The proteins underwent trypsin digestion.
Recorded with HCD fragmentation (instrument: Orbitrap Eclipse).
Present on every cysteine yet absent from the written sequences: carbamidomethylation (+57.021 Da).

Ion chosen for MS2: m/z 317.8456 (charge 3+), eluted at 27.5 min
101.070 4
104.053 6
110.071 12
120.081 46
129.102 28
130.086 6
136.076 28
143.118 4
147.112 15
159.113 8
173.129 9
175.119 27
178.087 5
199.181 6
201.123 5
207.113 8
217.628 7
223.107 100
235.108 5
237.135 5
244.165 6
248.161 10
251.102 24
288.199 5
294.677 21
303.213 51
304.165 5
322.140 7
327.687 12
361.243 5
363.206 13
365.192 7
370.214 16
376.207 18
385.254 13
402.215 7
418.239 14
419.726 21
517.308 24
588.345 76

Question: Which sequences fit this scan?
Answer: LSYAVDKR, almost certain, 99%

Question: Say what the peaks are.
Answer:
  223.107 int. SY-CO
  588.345 y5+
  303.213 y2+
  136.076 imm. Y
  175.119 y1+
  251.102 int. SY
  517.308 y4+
  294.677 y5++
  419.726 y7++
  376.207 y6++
  418.239 y3+
  173.129 a2+
  207.113 int. YA-CO
  322.140 int. SYA
  201.123 b2+
  235.108 int. YA

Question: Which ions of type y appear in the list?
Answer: y1, y2, y3, y4, y5, y6 and y7.

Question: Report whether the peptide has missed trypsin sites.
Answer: The peptide has 1, after K7.

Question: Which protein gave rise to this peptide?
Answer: ESF1 homolog isoform X3 (Esf1, A0A9J7JV48), residues 49 to 56; number of other genes with the same peptide: 2.

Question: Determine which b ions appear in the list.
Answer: b2.